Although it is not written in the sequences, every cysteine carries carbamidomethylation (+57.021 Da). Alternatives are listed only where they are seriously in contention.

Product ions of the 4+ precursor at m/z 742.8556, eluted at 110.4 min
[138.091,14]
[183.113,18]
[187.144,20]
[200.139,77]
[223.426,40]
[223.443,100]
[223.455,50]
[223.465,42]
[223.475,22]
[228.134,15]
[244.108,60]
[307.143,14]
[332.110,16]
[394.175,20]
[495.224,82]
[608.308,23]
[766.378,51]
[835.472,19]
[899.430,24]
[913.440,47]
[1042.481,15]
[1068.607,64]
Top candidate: NLDDTISDEKLKEMFFEFGTITSCK, fairly high, 90%
Modifications: only the fixed ones | Elemental formula: C130H202N30O45S2 | Mass error: +1.7 ppm | Share of listed intensity explained: 43% | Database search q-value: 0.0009 | Protein: Polyadenylate-binding protein (KK1_030175, A0A151S031) | Position in protein: 320-344 | Organism: Cajanus cajan | Residues whose order the peaks leave open: N1-L2, D3-F16, G19-T20, C24-K25
Fragment matches:
* 307.143 = y2
* 394.175 = y3
* 495.224 = y4
* 608.308 = y5
* 766.378 = y7
* 913.440 = y8
* 1042.481 = y9
* 228.134 = b2
* 200.139 = a2
* 332.110 = DDT internal

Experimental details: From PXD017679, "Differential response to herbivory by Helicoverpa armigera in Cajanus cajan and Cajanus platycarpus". The sample analysed here came from Cajanus cajan. Sample details: material: leaf. Digestion enzyme: trypsin. Instrument: Q Exactive HF.